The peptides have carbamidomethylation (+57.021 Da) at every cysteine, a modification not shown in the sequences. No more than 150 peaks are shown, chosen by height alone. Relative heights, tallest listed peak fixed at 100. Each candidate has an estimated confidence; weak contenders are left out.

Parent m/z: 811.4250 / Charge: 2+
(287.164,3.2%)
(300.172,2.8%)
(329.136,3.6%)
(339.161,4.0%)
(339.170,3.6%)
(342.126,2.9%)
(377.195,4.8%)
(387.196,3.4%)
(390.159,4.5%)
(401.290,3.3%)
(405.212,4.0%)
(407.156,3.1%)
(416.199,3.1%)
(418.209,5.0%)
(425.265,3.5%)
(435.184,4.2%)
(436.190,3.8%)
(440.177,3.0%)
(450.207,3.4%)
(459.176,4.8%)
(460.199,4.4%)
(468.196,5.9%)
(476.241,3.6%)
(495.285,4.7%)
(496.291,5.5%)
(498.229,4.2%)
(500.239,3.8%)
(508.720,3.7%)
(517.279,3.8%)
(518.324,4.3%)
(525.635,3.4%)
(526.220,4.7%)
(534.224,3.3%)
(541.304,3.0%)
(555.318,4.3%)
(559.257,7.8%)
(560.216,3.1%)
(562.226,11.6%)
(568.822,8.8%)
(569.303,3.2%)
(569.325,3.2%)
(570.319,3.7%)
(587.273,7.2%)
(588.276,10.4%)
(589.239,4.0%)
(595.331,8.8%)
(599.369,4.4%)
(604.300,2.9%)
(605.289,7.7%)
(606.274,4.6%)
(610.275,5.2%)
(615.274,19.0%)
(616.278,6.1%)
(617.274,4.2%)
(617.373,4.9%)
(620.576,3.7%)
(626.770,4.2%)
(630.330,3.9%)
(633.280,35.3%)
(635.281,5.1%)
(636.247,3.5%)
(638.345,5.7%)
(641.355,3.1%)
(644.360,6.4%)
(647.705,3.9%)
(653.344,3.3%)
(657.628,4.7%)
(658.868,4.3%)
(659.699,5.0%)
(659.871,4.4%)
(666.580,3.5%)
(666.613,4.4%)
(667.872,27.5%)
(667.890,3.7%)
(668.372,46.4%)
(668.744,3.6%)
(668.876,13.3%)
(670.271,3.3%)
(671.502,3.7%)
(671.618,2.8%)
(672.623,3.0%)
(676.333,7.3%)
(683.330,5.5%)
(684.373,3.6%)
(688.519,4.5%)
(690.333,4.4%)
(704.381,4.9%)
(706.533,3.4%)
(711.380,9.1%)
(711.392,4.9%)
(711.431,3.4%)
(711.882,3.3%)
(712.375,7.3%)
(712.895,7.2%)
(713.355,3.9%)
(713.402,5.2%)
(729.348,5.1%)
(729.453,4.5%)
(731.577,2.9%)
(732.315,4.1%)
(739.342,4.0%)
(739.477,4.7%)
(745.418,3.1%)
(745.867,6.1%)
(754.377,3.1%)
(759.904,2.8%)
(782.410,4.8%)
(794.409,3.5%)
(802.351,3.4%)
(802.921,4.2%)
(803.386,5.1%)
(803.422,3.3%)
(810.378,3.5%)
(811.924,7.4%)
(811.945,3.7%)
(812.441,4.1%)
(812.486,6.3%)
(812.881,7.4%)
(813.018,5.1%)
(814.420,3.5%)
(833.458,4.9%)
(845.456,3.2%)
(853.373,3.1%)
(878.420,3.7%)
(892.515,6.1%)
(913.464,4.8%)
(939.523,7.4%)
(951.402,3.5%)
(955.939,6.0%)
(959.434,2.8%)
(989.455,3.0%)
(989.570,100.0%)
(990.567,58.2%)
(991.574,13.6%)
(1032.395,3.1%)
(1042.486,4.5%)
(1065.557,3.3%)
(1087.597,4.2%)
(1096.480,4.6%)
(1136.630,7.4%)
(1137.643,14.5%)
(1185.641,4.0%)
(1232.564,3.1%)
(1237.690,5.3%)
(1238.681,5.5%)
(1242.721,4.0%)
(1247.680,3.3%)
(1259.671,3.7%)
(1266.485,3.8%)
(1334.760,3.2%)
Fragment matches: 989.570 [y8], 990.567 [y8 M+1], 633.280 [b6], 667.872 [y11²⁺], 615.274 [b6-H2O], 991.574 [y8 M+2], 568.822 [y9²⁺], 605.289 [a6], 1136.630 [y9], 616.278 [b6-H2O M+1], 892.515 [y7], 468.196 [b5-H2O], 1237.690 [y10], 711.392 [y12²⁺], 495.285 [y8²⁺], 729.453 [y6], 658.868 [y11-H2O²⁺], 802.921 [p-NH3²⁺], 401.290 [y3], 803.422 [p-NH3²⁺ M+1], 569.325 [y9²⁺ M+1]
Leading candidate: AESPTFPYLNTLLR
Match confidence: very high
Other contenders: nothing close
Theoretical neutral mass: 1620.8512 Da
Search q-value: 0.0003
Neutral mass: 1620.835 Da

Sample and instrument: Experimental condition: organism: Macaca fascicularis; material: sperm. Peptides were produced with trypsin as the protease. Tandem mass spectra were obtained on timsTOF Pro.